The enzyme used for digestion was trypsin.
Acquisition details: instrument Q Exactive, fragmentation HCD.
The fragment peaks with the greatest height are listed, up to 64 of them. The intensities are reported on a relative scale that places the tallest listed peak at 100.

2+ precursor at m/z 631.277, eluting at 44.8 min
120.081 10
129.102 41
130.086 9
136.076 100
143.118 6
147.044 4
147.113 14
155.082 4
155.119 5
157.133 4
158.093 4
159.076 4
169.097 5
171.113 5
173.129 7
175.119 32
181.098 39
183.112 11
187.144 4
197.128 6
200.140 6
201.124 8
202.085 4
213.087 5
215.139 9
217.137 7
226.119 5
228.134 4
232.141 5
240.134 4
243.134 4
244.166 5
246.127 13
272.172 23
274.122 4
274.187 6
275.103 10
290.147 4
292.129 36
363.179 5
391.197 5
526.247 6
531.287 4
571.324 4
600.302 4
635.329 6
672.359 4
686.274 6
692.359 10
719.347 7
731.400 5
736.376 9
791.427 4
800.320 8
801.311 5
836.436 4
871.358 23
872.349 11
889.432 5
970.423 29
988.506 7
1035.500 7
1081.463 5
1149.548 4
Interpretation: YQVANC(cam)YMGR
How sure: high, 99%
Modifications: carbamidomethylation on C6
Matched intensity: 45%
Bond coverage: 8 of 9
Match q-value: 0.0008
Measured neutral mass: 1260.539 Da
Residues whose order the peaks leave open: Y1-Q2
Matched peaks:
136.076  Imm-Y
292.129  b2
175.119  y1
970.423  y8
871.358  y7
275.103  b2-NH3
800.320  y6
200.140  QV-CO internal
686.274  y5
526.247  y4
143.118  VA-CO internal
1081.463  y9-NH3
391.197  b3
171.113  VA internal
363.179  y3
232.141  y2
158.093  y1-NH3
228.134  QV internal
274.122  b2-H2O